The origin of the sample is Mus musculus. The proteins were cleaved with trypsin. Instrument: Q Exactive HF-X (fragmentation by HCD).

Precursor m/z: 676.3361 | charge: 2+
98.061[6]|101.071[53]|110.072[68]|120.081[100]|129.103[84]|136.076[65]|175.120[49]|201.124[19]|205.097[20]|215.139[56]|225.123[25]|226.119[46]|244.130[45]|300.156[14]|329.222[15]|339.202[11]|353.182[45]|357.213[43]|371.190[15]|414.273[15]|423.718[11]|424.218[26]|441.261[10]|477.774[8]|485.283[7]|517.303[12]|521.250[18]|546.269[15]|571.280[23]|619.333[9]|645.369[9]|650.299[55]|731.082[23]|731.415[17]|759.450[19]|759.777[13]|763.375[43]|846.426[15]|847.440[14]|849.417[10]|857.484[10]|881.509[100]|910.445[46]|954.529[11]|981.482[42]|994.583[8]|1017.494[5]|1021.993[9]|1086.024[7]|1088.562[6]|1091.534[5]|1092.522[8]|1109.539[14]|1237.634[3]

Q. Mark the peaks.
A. 175.120 -> y1, 521.250 -> y4, 650.299 -> y5, 763.375 -> y6, 910.445 -> y7, 981.482 -> y8, 1109.539 -> y9, 371.190 -> b3, 1091.534 -> y9-H2O, 1092.522 -> y9-NH3, 546.269 -> y9-H2O^2, 225.123 -> b2-H2O, 353.182 -> b3-H2O, 424.218 -> b4-H2O, 215.139 -> a2, 101.071 -> imm(Q), 120.081 -> imm(F)

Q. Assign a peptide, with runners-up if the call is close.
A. ELQAFLEQMSR, 0.99